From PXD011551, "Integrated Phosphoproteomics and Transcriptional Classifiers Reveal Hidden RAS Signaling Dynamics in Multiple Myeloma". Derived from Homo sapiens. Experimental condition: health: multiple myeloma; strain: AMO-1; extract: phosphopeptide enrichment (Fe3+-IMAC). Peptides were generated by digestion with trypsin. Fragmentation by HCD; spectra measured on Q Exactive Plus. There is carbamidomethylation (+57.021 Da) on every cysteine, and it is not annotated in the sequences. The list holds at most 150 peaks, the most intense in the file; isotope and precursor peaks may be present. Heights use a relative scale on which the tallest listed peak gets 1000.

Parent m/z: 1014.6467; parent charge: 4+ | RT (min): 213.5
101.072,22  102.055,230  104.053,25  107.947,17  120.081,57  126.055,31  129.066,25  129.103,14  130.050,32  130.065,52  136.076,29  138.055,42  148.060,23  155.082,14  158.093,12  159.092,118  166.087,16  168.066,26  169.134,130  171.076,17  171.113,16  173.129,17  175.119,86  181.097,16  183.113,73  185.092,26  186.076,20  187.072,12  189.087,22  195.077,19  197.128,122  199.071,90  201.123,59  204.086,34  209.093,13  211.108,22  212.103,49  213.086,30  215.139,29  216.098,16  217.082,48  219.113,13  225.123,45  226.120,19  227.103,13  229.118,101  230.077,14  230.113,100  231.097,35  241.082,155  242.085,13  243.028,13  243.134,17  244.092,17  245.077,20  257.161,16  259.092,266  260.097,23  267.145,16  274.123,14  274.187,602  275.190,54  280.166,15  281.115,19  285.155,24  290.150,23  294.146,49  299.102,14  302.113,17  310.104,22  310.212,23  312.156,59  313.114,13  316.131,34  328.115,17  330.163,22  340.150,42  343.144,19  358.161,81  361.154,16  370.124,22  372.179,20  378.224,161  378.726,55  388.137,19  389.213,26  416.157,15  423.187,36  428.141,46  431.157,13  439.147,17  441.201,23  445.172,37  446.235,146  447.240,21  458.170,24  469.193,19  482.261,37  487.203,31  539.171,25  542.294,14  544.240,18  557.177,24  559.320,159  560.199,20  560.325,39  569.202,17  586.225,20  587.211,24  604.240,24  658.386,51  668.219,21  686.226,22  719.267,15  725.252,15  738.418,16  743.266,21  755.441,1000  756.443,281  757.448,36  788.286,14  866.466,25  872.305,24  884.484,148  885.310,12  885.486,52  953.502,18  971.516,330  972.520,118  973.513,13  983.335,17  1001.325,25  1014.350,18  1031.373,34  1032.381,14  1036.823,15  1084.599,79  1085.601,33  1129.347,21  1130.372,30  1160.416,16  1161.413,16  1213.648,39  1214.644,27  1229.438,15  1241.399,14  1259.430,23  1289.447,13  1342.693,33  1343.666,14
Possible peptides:
- GATMNEDS(+79.97)NEEEEES(+79.97)ENDWEEVEELSEPVLGDVR	90%
Formula: C158H241N41O78P2S
Calculated mass: 4054.5348 Da
Mass error: +5.6 ppm
Backbone bonds with an ion: 18 of 33
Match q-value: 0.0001
From protein: DNA repair protein complementing XP-C cells (XPC, Q01831)
Location: 115-148
Precursor neutral mass: 4054.558 Da
Residues whose order the peaks leave open: G1-A2, N5-E6, S8-E10, E11-V22
Peak assignments: [(755.441, "y7+"), (274.187, "y2+"), (971.516, "y9+"), (756.443, "y7+ iso1"), (259.092, "int EE"), (102.055, "imm(E)"), (378.224, "y7++"), (559.320, "y5+"), (241.082, "int EE-H2O"), (884.484, "y8+"), (446.235, "y4+"), (169.134, "int PV-CO"), (197.128, "int PV"), (159.092, "imm(W)"), (972.520, "y9+ iso1"), (229.118, "int EV"), (230.113, "b3+"), (199.071, "int SE-H2O"), (175.119, "y1+"), (358.161, "int EEV"), (1084.599, "y10+"), (183.113, "int LS-H2O"), (201.123, "int LS"), (378.726, "y7++ iso1"), (275.190, "y2+ iso1"), (885.486, "y8+ iso1"), (658.386, "y6+"), (212.103, "b3-H2O+"), (217.082, "int SE"), (225.123, "int EL-H2O"), (340.150, "int EEV-H2O"), (1213.648, "y11+"), (560.325, "y5+ iso1"), (482.261, "int PVLGD"), (445.172, "int WEE"), (757.448, "y7+ iso2"), (231.097, "int EE-CO"), (316.131, "int WE"), (1031.373, "b10-H3PO4+"), (1342.693, "y12+"), (1085.601, "y10+ iso1"), (487.203, "int EEVE"), (215.139, "int EL-CO"), (1214.644, "y11+ iso1"), (389.213, "y3+"), (104.053, "imm(M)"), (129.066, "b2+"), (866.466, "y8-H2O+"), (604.240, "b6+"), (587.211, "b6-NH3+"), (458.170, "b5-NH3+"), (310.212, "int PVL"), (260.097, "int EE iso1"), (101.072, "a2+"), (189.087, "int SE-CO"), (211.108, "int EV-H2O"), (370.124, "int EEE-H2O"), (1129.347, "b10+"), (447.240, "y4+ iso1"), (586.225, "b6-H2O+"), (372.179, "int EEL"), (560.199, "int DWEE"), (245.077, "int ED"), (388.137, "int EEE"), (343.144, "b4-H2O+"), (953.502, "y9-H2O+"), (544.240, "int WEEV"), (244.092, "int NE"), (243.134, "int EL"), (302.113, "int DW"), (173.129, "int LS-CO"), (1161.413, "b11-H3PO4+ iso1"), (361.154, "b4+"), (216.098, "int NE-CO"), (257.161, "y2-NH3+"), (1160.416, "b11-H3PO4+"), (171.113, "int LG"), (738.418, "y7-NH3+"), (719.267, "b7+"), (416.157, "int NDW"), (280.166, "y5++"), (542.294, "y5-NH3+"), (788.286, "b8-H3PO4+"), (230.077, "int ND"), (1032.381, "b10-H3PO4+ iso1"), (209.093, "int EP-H2O"), (227.103, "int EP"), (431.157, "int DWE"), (1289.447, "b12-H3PO4+"), (242.085, "int EE-H2O iso1"), (158.093, "y1-NH3+")]